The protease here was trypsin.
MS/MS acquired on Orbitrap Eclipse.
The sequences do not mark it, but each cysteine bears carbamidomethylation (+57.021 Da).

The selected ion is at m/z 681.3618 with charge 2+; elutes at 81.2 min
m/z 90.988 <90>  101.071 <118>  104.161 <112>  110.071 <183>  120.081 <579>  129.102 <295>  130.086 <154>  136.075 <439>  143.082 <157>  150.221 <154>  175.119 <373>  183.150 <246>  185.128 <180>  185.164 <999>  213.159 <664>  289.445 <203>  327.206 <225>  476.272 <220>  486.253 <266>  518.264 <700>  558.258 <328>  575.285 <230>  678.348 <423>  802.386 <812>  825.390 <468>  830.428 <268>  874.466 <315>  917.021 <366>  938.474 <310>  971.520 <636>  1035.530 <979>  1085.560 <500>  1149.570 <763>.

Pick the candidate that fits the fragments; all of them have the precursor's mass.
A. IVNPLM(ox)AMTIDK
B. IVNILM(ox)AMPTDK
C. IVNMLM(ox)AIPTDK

IVNPLM(ox)AMTIDK, option A.

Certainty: good, 95%
Peaks accounted for: 476.272 y4+, 678.348 y6+, 825.390 y7+, 938.474 y8+, 1035.530 y9+, 518.264 y9++, 1149.570 y10+, 575.285 y10++, 213.159 b2+, 327.206 b3+, 129.102 y1-H2O+, 130.086 y1-NH3+, 971.520 y9-CH4SO+, 185.164 a2+